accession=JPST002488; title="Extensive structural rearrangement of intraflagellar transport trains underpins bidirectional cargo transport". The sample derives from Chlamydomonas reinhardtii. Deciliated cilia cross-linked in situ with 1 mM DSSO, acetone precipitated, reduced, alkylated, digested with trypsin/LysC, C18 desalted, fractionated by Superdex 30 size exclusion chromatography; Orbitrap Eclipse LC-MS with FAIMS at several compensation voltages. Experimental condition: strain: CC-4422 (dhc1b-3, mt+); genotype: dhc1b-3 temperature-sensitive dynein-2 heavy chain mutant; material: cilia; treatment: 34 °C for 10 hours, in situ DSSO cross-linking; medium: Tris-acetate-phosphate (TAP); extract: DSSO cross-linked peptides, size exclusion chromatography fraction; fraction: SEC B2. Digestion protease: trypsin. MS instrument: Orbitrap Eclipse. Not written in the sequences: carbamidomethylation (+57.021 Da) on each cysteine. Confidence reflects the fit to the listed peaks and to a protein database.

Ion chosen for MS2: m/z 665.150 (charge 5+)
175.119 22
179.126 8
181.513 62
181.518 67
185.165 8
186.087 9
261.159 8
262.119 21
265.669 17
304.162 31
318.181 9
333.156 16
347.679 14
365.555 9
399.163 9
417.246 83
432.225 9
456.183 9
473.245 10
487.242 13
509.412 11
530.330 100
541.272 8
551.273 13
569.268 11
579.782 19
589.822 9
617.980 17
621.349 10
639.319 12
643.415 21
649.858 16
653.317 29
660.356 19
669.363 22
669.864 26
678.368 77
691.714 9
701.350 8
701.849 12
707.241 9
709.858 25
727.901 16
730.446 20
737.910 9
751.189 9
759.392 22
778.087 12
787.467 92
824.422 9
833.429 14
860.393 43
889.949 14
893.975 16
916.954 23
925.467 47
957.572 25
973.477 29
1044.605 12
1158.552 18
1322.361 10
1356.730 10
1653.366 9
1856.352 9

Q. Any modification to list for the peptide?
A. None.

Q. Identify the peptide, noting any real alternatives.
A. KLADNCTGLQGFLVFNAVGGGTGSGLGSLLLER
Probability: 99%

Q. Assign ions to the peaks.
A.
  175.119 y1+
  186.087 internal QG
  261.159 internal FL
  262.119 internal FN
  265.669 y4++
  304.162 y2+
  318.181 internal GFL
  333.156 internal QGF
  417.246 y3+
  432.225 internal VFNA
  487.242 b9++
  530.330 y4+
  551.273 b10++
  579.782 b11++
  621.349 y13-H2O++
  643.415 y5+
  649.858 y14-H2O++
  653.317 b12++
  678.368 y15-H2O++
  701.350 b13-NH3++
  701.849 b13-NH3++ isotope
  709.858 b13++
  727.901 y16-H2O++
  730.446 y6+
  759.392 b14++
  787.467 y7+
  824.422 b15-NH3++
  860.393 b8+
  889.949 b16++
  893.975 y19-H2O++
  916.954 b17-NH3++
  925.467 b17++
  957.572 y9+
  973.477 b9+
  1044.605 y10+
  1158.552 b11+

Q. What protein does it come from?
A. Tubulin alpha-2 chain (TUBA2, P09205), residues 124 to 156 (other genes whose proteins hold it: 1).

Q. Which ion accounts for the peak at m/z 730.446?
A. Peak m/z 730.446 -> y6+: the last 6 residues (SLLLER), charge 1+.

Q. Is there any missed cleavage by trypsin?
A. 1, namely after K1.

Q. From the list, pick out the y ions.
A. y1, y2, y3, y4, y5, y6, y7, y9 and y10.